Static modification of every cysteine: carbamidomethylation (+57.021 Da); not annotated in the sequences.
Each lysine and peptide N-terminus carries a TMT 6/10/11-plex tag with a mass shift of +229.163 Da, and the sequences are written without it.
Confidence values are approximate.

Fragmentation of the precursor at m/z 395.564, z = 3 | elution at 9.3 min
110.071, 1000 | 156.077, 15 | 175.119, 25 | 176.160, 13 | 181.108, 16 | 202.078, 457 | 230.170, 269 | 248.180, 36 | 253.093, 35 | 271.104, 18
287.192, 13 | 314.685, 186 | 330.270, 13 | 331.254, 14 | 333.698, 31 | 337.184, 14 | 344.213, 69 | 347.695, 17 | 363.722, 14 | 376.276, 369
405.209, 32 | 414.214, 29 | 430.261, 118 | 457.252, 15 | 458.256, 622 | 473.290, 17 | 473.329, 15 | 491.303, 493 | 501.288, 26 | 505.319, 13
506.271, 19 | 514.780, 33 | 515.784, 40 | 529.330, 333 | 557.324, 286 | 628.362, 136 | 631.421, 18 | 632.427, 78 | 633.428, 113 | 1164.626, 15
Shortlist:
1. GGNVHDK	99%
Modified residues: only the fixed ones; Formula: C45[13C]8H87N13[15N]2O15; Monoisotopic mass: 1183.6715 Da; Matched intensity: 79%; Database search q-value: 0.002; Peptide ends: one end was not made by the enzyme; Stretches of unproven order: none
Peaks accounted for:
110.071 imm(H)
230.170 cleaved tag
253.093 internal HD
287.192 b1
314.685 y3(2+)
344.213 b2
347.695 b5(2+)
376.276 y1
405.209 b6(2+)
430.261 a3
458.256 b3
473.290 y2-H2O
491.303 y2
529.330 a4
557.324 b4
628.362 y3

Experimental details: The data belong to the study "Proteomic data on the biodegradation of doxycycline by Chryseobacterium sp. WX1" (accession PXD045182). Species of origin: Chryseobacterium sp. P567. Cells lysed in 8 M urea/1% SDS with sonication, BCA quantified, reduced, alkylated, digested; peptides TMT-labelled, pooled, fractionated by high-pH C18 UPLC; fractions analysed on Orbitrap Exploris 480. Conditions of this sample: strain: WX1; material: cells; time: 24 h; medium: doxycycline degradation medium. The digest was prepared with trypsin. The spectra come from Orbitrap Exploris 480, and fragmentation was by HCD.